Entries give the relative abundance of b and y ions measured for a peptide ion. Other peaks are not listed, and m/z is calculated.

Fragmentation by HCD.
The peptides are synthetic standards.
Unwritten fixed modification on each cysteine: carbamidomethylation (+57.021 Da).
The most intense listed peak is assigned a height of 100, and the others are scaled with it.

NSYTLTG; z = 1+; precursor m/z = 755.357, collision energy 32
177.087 31 y(2)
202.082 87 b(2)
290.171 9 y(3)
365.146 100 b(3)
391.219 4 y(4)
466.193 66 b(4)
579.277 6 b(5)

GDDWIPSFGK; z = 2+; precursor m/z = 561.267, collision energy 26
173.056 5 b(2)
204.134 3 y(2)
288.083 7 b(3)
351.203 3 y(3)
438.235 3 y(4)
474.162 17 b(4)
535.287 100 y(5)
587.246 11 b(5)
648.372 30 y(6)
834.451 10 y(7)
949.478 5 y(8)

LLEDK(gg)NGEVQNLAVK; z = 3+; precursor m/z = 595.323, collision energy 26
147.113 31 y(1)
227.175 40 b(2)
246.181 15 y(2)
317.218 21 y(3)
386.240 7 y(7)^2+
430.302 5 y(4)
471.245 6 b(4)
507.249 7 b(8)^2+
544.345 22 y(5)
657.362 11 y(11)^2+
672.404 48 y(6)
713.383 16 b(5)
714.876 16 y(12)^2+
734.376 5 b(12)^2+
779.397 100 y(13)^2+
827.426 9 b(6)
835.939 45 y(14)^2+
957.536 22 y(9)
1013.490 13 b(8)
1071.579 15 y(10)

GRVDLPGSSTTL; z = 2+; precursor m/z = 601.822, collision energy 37
132.102 16 y(1)
214.130 4 b(2)
233.150 48 y(2)
313.198 2 b(3)
319.685 11 b(6)^2+
334.197 3 y(3)
348.195 10 b(7)^2+
391.711 14 b(8)^2+
428.225 100 b(4)
541.309 100 b(5)
638.362 3 b(6)
662.336 11 y(7)
695.383 49 b(7)
782.416 41 b(8)
869.448 31 b(9)
970.495 16 b(10)
1071.543 4 b(11)

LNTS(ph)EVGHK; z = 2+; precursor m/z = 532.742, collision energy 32
147.113 45 y(1)
228.134 100 b(2)
284.172 15 y(2)
329.182 14 b(3)
341.193 47 y(3)
440.262 27 y(4)
476.200 30 y(8)^2+
569.304 21 y(5)
736.303 17 y(6)
837.350 44 y(7)
918.372 7 b(8)
951.393 28 y(8)

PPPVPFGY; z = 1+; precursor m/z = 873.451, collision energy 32
195.113 16 b(2)
239.103 2 y(2)
292.166 5 b(3)
386.171 7 y(3)
391.234 69 b(4)
483.224 65 y(4)
582.292 3 y(5)
635.355 1 b(6)
679.345 10 y(6)
692.377 3 b(7)
776.398 100 y(7)

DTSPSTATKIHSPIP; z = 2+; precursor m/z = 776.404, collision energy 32
116.071 72 y(1)
217.082 33 b(2)
229.155 11 y(2)
304.114 9 b(3)
326.207 25 y(3)
413.239 23 y(4)
550.298 25 y(5)
570.288 19 b(11)^2+
613.804 68 b(12)^2+
624.851 63 y(12)^2+
660.284 9 b(7)
662.331 54 b(13)^2+
668.367 12 y(13)^2+
718.873 100 b(14)^2+
761.331 5 b(8)
791.477 12 y(7)
889.426 7 b(9)
892.525 18 y(8)
963.562 18 y(9)
1002.510 21 b(10)
1064.610 14 y(10)
1139.569 19 b(11)
1151.642 16 y(11)
1226.601 28 b(12)
1248.695 25 y(12)

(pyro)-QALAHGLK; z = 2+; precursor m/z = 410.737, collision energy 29
147.113 63 y(1)
183.076 10 b(2)
227.642 13 y(4)^2+
260.197 10 y(2)
263.161 32 y(5)^2+
296.160 48 b(3)
317.218 88 y(3)
319.703 44 y(6)^2+
355.221 10 y(7)^2+
367.198 5 b(4)
454.277 93 y(4)
504.257 37 b(5)
525.314 100 y(5)
561.278 67 b(6)
638.398 21 y(6)
674.362 36 b(7)

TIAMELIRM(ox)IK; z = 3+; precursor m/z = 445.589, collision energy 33
147.113 25 y(1)
215.139 28 b(2)
260.197 6 y(2)
286.176 4 b(3)
395.254 8 y(6)^2+
407.232 4 y(3)
417.217 3 b(4)
459.776 19 y(7)^2+
525.296 32 y(8)^2+
560.815 100 y(9)^2+
563.333 15 y(4)
617.357 6 y(10)^2+
676.417 19 y(5)
789.502 20 y(6)
918.544 37 y(7)
928.528 4 b(8)
1049.585 6 y(8)

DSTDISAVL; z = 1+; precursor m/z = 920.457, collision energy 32
203.066 25 b(2)
231.170 8 y(2)
304.114 33 b(3)
419.141 100 b(4)
532.225 20 b(5)
619.257 13 b(6)
690.294 15 b(7)
789.362 5 b(8)

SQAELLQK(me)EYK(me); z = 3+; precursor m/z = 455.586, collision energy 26
161.128 1 y(1)
216.098 14 b(2)
287.135 1 b(3)
324.192 13 y(2)
362.205 1 y(5)^2+
418.747 4 y(6)^2+
475.289 10 y(7)^2+
539.811 10 y(8)^2+
575.329 100 y(9)^2+
639.359 3 y(10)^2+
723.404 2 y(5)
836.488 2 y(6)
949.572 1 y(7)

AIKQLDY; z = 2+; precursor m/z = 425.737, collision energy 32
182.081 90 y(1)
185.128 22 b(2)
297.108 31 y(2)
313.223 8 b(3)
441.282 39 b(4)
554.366 10 b(5)
666.346 100 y(5)
669.393 16 b(6)
779.430 6 y(6)

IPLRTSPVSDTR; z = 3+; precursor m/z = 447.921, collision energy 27
175.119 2 y(1)
211.144 2 b(2)
276.167 31 y(2)
334.708 2 b(6)^2+
337.677 5 y(6)^2+
383.235 2 b(7)^2+
391.194 2 y(3)
478.226 19 y(4)
509.767 1 y(9)^2+
566.309 14 y(10)^2+
577.294 4 y(5)
614.836 100 y(11)^2+
668.409 5 b(6)
674.347 3 y(6)